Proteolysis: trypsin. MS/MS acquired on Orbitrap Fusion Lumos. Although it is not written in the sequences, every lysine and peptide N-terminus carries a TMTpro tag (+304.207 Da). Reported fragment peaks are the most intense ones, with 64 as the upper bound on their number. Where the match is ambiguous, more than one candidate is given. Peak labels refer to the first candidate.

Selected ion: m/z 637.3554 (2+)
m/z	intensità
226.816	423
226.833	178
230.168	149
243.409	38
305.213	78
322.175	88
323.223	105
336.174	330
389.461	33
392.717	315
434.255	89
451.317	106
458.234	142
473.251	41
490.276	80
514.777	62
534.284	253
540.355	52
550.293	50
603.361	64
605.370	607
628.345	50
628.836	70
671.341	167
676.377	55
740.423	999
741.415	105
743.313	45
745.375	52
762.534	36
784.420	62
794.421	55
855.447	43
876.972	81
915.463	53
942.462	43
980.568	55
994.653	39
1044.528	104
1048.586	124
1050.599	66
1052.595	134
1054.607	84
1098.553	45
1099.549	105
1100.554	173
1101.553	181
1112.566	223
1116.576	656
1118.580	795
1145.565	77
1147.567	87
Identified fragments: 305.213 is cleaved tag, 392.717 is b4++, 458.234 is b5++, 473.251 is y4-NH3, 490.276 is y4, 514.777 is b6++, 534.284 is b2, 550.293 is b7++, 603.361 is y5, 628.345 is prec-H2O++, 628.836 is prec-NH3++, 671.341 is b3, 740.423 is y6, 784.420 is b4, 855.447 is y7, 915.463 is b5
First choice: NDHLMLAR
Confidence in the match: 0.99
Lower-ranked matches: nothing close
Theoretical neutral mass: 1272.6933 Da | Precursor error: +2.3 ppm